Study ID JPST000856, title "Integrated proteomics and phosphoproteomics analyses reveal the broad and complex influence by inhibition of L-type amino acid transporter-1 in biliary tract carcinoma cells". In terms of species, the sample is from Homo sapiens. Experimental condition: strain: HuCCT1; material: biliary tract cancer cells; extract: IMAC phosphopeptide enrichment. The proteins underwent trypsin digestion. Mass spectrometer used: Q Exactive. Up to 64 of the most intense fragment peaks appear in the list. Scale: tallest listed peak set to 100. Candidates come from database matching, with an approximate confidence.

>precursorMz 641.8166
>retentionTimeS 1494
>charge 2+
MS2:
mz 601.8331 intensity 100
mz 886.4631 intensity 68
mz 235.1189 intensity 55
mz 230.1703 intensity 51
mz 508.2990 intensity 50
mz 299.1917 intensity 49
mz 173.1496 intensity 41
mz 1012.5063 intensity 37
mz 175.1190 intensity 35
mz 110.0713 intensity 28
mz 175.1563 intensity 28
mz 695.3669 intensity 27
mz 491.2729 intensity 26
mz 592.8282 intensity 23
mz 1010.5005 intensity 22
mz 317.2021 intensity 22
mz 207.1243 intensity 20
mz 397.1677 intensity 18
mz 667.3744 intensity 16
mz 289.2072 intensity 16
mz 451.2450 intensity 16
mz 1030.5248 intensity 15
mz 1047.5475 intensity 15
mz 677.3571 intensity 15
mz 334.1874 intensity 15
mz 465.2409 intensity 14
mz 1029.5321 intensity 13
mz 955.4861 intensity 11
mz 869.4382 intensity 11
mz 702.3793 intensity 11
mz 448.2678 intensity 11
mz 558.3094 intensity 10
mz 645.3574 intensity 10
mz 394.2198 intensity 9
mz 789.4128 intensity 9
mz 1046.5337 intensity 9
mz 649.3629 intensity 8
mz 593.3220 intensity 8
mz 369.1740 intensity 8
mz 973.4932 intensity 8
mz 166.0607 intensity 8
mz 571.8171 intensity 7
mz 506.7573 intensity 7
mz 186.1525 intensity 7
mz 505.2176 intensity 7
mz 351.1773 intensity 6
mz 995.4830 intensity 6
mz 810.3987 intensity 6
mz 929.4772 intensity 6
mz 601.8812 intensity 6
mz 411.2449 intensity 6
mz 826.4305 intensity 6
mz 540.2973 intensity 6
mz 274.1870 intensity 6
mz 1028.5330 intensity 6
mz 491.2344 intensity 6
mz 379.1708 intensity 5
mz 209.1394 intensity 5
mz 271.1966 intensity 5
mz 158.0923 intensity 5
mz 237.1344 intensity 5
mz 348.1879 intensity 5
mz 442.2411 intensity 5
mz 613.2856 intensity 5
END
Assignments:
m/z 175.1190: y1
m/z 274.1870: y2
m/z 411.2449: y3
m/z 508.2990: y4
m/z 645.3574: y5
m/z 702.3793: y6
m/z 789.4128: y7
m/z 886.4631: y8
m/z 397.1677: b1
m/z 158.0923: y1-NH3
m/z 394.2198: y3-NH3
m/z 491.2729: y4-NH3
m/z 869.4382: y8-NH3
m/z 540.2973: b4-H3PO4
m/z 677.3571: b5-H3PO4
m/z 369.1740: a1
m/z 592.8282: parent-H3PO4(2+)
m/z 334.1874: internal PHV
m/z 379.1708: internal PSGH
m/z 613.2856: internal PSGHPH
m/z 110.0713: H immonium
m/z 230.1703: cleaved tag
Leading candidate: (+229.16)-S(+79.97)PSGHPHVR (99%)
Calculated mass: 1281.6182 Da
Explained intensity: 38%
Bond coverage: 8 of 8
Neutral mass: 1281.619 Da